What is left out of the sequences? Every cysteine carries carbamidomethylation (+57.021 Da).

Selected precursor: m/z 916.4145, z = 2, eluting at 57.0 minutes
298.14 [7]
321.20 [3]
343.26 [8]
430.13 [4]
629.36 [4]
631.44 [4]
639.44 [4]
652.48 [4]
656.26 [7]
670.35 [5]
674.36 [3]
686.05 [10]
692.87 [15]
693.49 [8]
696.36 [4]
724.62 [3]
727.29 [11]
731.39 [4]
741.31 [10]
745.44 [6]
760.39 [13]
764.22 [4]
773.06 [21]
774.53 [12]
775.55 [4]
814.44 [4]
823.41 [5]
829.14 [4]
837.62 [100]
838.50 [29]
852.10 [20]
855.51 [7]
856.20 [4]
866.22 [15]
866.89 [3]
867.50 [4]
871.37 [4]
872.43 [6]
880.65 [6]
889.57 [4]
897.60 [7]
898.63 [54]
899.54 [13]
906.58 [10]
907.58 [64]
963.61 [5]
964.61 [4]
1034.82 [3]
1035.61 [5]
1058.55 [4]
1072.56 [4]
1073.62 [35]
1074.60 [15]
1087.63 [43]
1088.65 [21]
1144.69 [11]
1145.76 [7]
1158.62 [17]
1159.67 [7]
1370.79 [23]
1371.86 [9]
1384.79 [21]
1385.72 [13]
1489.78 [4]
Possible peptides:
#1 EGTCPEAPTD[Methyl]ECKPVK [60%]
#2 EGTCPEAPTDE[Methyl]CKPVK [25%]
The fragments leave the site open.
Taxon: Homo sapiens
Measured neutral mass: 1830.814 Da
Identified fragments for the first candidate:
* 343.26 = y3
* 430.13 = b4-18
* 631.44 = y5
* 656.26 = b6-18
* 674.36 = b6
* 692.87 = y12(2+)
* 727.29 = b7-18
* 760.39 = y6
* 773.06 = y13(2+)
* 823.41 = y14(2+)
* 852.10 = y15(2+)
* 871.37 = y7-18
* 872.43 = y7-17
* 889.57 = y7
* 907.58 = precursor-18(2+)
* 1072.56 = b10
* 1087.63 = y9
* 1088.65 = y9+i
* 1158.62 = y10
* 1159.67 = y10+i
* 1384.79 = y12
* 1385.72 = y12+i
* 1489.78 = b13

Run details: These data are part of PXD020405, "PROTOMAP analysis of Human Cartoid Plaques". The sample was taken from Homo sapiens. Digestion of the proteins employed trypsin. Precursor fragmentation: CID. Fragment m/z values are accurate only to about 0.5.